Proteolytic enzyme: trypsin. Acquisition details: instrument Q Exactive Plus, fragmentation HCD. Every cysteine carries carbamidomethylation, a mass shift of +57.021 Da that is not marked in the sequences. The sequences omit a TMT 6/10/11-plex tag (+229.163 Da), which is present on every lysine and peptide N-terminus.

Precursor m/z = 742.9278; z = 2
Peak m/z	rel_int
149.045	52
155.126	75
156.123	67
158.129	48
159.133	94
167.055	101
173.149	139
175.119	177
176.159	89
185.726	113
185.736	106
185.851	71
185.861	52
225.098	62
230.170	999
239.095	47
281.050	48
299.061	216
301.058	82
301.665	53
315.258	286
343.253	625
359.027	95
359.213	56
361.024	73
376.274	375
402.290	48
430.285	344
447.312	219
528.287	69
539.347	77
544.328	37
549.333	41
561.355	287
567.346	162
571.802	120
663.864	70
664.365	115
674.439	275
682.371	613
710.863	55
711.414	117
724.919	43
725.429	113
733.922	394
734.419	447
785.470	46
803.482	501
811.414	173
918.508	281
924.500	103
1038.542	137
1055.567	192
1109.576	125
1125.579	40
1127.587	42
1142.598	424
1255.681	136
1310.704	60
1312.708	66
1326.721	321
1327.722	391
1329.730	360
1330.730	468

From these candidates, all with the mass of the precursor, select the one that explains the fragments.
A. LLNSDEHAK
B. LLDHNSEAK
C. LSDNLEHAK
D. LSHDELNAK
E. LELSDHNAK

D, i.e. LSHDELNAK. Matched b and y ions stand at 7 for A, 7 for B, 10 for C, 18 for D and 9 for E.

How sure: 99%
What each peak is: 376.274 -> y1, 447.312 -> y2, 561.355 -> y3, 674.439 -> y4, 803.482 -> y5, 918.508 -> y6, 1055.567 -> y7, 528.287 -> y7++, 1142.598 -> y8, 571.802 -> y8++, 343.253 -> b1, 430.285 -> b2, 567.346 -> b3, 682.371 -> b4, 811.414 -> b5, 924.500 -> b6, 1038.542 -> b7, 1109.576 -> b8, 544.328 -> y3-NH3, 785.470 -> y5-H2O, 1125.579 -> y8-NH3, 549.333 -> b3-H2O, 664.365 -> b4-H2O, 315.258 -> a1, 402.290 -> a2, 539.347 -> a3, 733.922 -> parent-H2O++, 734.419 -> parent-NH3++, 225.098 -> int. SH, 230.170 -> tag ion